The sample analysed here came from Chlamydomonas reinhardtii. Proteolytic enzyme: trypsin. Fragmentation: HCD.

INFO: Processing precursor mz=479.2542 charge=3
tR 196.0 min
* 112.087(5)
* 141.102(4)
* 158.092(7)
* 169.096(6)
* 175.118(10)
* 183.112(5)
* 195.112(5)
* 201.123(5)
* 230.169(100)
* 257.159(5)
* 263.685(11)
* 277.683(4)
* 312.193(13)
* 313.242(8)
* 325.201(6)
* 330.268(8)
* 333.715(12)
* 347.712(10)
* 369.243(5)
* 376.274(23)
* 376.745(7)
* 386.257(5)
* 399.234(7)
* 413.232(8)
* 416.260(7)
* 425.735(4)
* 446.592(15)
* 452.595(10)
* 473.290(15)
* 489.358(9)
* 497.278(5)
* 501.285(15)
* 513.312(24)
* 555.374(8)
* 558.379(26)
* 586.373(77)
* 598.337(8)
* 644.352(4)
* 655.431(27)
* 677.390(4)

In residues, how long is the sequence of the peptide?
It contains 11 residues.

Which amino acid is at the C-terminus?
Arginine, R.

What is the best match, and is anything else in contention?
{"(tmt)-RPAS(ph)AMPALGR": "99%"}

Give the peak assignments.
175.118  y1 +R
416.260  y4 +ALG
513.312  y5 +P
257.159  y5^2
644.352  y6 +M
277.683  b3^2 +(tmt)-RPA
158.092  y1-NH3
399.234  y4-NH3
312.193  b4-H3PO4^2
347.712  b5-H3PO4^2
413.232  b6-H3PO4^2
497.278  b8-H3PO4^2
446.592  prec-H3PO4^3
112.087  Imm-R-NH3
230.169  tag ion